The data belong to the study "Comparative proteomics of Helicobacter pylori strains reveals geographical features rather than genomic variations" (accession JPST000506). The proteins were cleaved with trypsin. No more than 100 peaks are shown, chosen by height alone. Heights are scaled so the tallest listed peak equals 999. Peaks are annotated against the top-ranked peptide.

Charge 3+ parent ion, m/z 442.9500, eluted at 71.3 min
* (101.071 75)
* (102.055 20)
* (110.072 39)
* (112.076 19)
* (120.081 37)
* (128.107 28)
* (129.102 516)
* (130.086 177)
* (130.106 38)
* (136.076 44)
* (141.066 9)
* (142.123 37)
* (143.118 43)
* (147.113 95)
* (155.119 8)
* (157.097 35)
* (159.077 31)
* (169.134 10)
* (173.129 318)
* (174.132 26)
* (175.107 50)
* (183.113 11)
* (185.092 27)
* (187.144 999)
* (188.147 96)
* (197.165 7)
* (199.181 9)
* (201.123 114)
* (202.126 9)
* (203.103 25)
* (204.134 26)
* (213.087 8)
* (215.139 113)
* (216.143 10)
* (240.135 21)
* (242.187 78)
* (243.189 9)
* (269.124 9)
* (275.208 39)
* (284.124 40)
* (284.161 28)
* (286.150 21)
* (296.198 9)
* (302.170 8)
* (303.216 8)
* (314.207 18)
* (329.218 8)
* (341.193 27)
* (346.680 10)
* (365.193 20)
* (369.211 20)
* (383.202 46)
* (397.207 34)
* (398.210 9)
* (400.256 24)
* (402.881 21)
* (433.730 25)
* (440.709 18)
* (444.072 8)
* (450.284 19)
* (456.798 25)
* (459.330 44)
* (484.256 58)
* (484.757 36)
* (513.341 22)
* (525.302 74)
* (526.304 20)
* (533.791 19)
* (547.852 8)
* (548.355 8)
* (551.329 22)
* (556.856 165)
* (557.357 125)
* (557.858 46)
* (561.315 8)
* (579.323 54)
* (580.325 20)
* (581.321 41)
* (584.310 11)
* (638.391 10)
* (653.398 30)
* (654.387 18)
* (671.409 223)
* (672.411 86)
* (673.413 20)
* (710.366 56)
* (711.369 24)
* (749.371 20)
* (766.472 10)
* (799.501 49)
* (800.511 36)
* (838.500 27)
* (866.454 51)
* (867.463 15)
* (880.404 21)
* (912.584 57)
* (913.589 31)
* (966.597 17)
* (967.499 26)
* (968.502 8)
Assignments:
y1 147.113
y2 275.208
y4 459.330
y6 671.409
y7 799.501
y7++ 400.256
y8 912.584
y8++ 456.798
y9++ 513.341
y10++ 556.856
b2 215.139
b3 302.170
y1-H2O 129.102
y1-NH3 130.086
y6-H2O 653.398
y6-NH3 654.387
y10-H2O++ 547.852
b3-H2O 284.161
a2 187.144
internal LS-CO 173.129
internal LS-H2O 183.113
internal PD-CO 185.092
internal LS 201.123
internal PD 213.087
internal IK 242.187
internal PDA 284.124
internal LSI-H2O 296.198
internal LSI 314.207
internal PDAL 397.207
internal PDALK 525.302
y1-H2O isotope 130.106
internal LS-CO isotope 174.132
a2 isotope 188.147
internal LS isotope 202.126
b2 isotope 216.143
internal IK isotope 243.189
internal PDAL isotope 398.210
internal PDALK isotope 526.304
y10-H2O++ isotope 548.355
y10++ isotope 557.357
y10++ 2nd isotope 557.858
y6 isotope 672.411
y6 2nd isotope 673.413
y7 isotope 800.511
y8 isotope 913.589
Candidate sequences:
1. TLSIIKPDALKK 99%
Mods: none; Elemental formula: C61H111N15O17; Calculated mass: 1325.8282 Da; Precursor error: -0.1 ppm; Intensity explained: 74%; Bond coverage: 8 of 11; Source protein: Nucleoside diphosphate kinase (ndk, P56075); Location: 5-16; Precursor neutral mass: 1325.828 Da